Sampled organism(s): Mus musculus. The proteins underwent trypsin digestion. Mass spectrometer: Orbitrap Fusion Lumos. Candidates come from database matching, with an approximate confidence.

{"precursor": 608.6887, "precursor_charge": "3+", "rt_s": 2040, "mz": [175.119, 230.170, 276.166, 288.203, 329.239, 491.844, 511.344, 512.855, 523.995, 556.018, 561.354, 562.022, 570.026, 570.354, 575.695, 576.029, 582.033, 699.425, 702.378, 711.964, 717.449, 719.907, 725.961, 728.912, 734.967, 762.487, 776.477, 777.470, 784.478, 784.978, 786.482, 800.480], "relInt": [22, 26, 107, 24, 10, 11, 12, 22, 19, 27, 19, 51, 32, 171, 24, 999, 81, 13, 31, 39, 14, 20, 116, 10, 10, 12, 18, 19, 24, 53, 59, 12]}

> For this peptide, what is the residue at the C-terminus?
Arginine (R)

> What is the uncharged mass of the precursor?
1823.044 Da. Working: subtract the proton mass 1.00728 from the m/z, then multiply by 3.

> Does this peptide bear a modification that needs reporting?
Yes, the peptide has a TMT 6/10/11-plex tag on the N-terminus, phosphorylation on S3 and a TMT 6/10/11-plex tag on K4.

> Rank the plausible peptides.
[+229.1629]-VIS[+79.9663]K[+229.1629]RPISETR, firm

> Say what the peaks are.
576.029 is parent-H3PO4+++, 725.961 is b9-H3PO4++, 276.166 is y2, 702.378 is y6, 230.170 is cleaved tag, 512.855 is b5-H3PO4++, 175.119 is y1, 776.477 is b10-H3PO4++, 699.425 is y10-H3PO4++, 511.344 is b3-H3PO4, 329.239 is b1